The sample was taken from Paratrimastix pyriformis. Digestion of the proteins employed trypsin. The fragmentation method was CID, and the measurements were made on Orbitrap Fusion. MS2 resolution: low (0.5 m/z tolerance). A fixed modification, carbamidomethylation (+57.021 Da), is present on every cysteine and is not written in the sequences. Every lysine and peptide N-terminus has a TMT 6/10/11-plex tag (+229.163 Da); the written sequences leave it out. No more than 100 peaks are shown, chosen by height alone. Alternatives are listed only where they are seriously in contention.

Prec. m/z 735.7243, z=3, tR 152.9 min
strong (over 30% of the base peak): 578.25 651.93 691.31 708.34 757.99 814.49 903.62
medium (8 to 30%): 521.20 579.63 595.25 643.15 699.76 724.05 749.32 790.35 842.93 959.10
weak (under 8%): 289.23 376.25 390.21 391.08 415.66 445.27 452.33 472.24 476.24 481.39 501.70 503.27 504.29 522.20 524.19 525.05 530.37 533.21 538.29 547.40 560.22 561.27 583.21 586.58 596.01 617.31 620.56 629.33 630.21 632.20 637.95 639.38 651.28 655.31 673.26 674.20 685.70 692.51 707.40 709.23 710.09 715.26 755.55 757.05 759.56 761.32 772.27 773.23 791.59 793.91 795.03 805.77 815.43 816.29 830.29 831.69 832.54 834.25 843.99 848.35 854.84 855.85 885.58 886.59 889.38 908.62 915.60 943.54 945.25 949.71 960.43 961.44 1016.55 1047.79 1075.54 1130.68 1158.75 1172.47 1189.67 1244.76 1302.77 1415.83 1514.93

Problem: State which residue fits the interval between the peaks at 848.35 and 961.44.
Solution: The gap is 113.09, which matches leucine or isoleucine (L/I), residue mass 113.08.

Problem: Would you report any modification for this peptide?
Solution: No reportable modification.

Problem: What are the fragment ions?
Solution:
y2 289.23
y3 390.21
y3 iso1 391.08
y4-H2O 503.27
y4 521.20
y4 iso1 522.20
y5-H2O 560.22
y5 578.25
b9(2+) 595.25
b4 632.20
b10-H2O(2+) or b10-NH3(2+) 643.15
b10(2+) 651.93
y6-H2O 673.26
y6-H2O iso1 674.20
y6 691.31
b11-H2O(2+) or b11-NH3(2+) 699.76
b11(2+) 708.34
b12-H2O(2+) or b12-NH3(2+) 749.32
b12(2+) 757.99
b5 761.32
y7 790.35
b13(2+) 814.49
b6-H2O 830.29
b14(2+) 842.93
b6 848.35
y8 903.62
b15(2+) 908.62
b16(2+) 959.10
b7 961.44
y9 1016.55
b9 1189.67

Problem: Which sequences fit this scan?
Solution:
1. MDGVESLNNILVIGMTNR (prob. 99%)

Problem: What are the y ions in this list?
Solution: y2, y3, y4, y5, y6, y7, y8 and y9.

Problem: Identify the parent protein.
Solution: Vesicle-fusing ATPase (PAPYR_9960, A0ABQ8UCR1), residues 803 to 820.